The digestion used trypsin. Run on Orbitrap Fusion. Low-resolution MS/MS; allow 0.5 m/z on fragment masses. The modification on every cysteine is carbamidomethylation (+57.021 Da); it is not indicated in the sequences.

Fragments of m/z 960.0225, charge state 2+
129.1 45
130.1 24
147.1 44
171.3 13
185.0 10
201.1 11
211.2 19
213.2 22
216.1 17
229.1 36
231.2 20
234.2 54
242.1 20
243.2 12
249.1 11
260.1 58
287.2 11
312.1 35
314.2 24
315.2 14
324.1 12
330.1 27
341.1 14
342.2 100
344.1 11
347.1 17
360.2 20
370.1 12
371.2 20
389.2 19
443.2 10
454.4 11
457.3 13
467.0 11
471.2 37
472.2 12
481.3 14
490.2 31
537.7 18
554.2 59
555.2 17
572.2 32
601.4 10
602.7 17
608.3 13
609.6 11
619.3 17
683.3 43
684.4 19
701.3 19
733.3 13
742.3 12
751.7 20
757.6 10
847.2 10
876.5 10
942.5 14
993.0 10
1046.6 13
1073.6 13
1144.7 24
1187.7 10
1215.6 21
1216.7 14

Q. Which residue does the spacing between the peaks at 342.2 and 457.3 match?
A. Spacing 115.1 -> aspartate (D), residue mass 115.0.

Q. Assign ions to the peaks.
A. y1 147.1, y2 234.2, y3 347.1, b3 342.2, b4 457.3, b6 733.3, b10 1144.7, b11 1215.6, y1-H2O 129.1, b2-NH3 211.2, a3 314.2, a11 1187.7, b8-H2O or y10-NH3 942.5, b9 or y11 1073.6, b11 iso1 1216.7

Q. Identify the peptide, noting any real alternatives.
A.
1) ARNDYLLNLAATNAAISK (confidence 0.99)

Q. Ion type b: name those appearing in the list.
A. b3, b4, b6, b10 and b11.

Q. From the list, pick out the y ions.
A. y1, y2 and y3.